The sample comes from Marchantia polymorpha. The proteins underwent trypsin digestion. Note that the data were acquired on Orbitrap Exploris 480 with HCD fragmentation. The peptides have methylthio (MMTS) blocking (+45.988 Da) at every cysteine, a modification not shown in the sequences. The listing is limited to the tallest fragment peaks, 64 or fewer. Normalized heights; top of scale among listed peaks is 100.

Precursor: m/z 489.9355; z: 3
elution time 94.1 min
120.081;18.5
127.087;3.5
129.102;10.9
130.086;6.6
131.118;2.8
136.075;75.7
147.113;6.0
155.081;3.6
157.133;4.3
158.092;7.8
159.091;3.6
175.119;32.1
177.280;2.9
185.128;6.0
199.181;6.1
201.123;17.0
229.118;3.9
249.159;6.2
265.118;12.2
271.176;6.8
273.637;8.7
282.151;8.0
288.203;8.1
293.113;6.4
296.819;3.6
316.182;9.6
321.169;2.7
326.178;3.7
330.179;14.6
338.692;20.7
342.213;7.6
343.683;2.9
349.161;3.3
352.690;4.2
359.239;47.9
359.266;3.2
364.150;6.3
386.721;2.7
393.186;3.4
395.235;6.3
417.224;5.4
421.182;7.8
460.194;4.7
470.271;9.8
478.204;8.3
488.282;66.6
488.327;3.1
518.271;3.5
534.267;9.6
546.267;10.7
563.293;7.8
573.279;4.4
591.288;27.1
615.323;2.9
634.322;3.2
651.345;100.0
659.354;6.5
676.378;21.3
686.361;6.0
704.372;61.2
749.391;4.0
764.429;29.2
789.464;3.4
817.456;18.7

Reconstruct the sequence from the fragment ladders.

Precursor m/z 489.9355, charge 3+, neutral mass 1466.785 Da.

Reading from the C-terminal end, the y series starts at water plus a proton (19.018):
y1 175.119: +156.101 = R
y2 288.203: +113.084 = L/I
y3 359.239: +71.036 = A
y4 488.282: +129.043 = E
y5 651.345: +163.063 = Y
y6 764.429: +113.084 = L/I
What remains between the final y ion and the whole peptide (MH+)? 703.36 = residues not identified by this step

b series, N-terminal residue first, counted from a proton (1.007):
b2 155.081: +154.074 = possibly G + P
b4 349.161: +194.080 = possibly G + H
b5 478.204: +129.043 = E
b6 591.288: +113.084 = L/I
b7 704.372: +113.084 = L/I
b8 817.456: +113.084 = L/I

Partial sequence: [gap 154.074][gap 194.080]ELLLYEALR. I and L are not distinguished.

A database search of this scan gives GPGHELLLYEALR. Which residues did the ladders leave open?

- GP: calculated 154.074, observed 154.074
- GH: calculated 194.080, observed 194.080
Peptide mass: 1466.788 Da (calculated).

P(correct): 0.99
Ion assignments: 127.087 = a2 | 136.075 = imm. Y | 155.081 = b2 | 157.133 = AL-CO internal | 158.092 = y1-NH3 | 175.119 = y1 | 185.128 = AL internal | 265.118 = YE-CO internal | 271.176 = y2-NH3 | 288.203 = y2 | 293.113 = YE internal | 321.169 = a4 | 326.178 = y5^2+ | 342.213 = y3-NH3 | 343.683 = b7-H2O^2+ | 349.161 = b4 | 352.690 = b7^2+ | 359.239 = y3 | 364.150 = YEA internal | 421.182 = PGHE internal | 460.194 = b5-H2O | 470.271 = y4-H2O | 478.204 = b5 | 488.282 = y4 | 534.267 = PGHEL internal | 563.293 = a6 | 573.279 = b6-H2O | 591.288 = b6 | 634.322 = y5-NH3 | 651.345 = y5 | 676.378 = a7 | 686.361 = b7-H2O | 704.372 = b7 | 764.429 = y6 | 789.464 = a8 | 817.456 = b8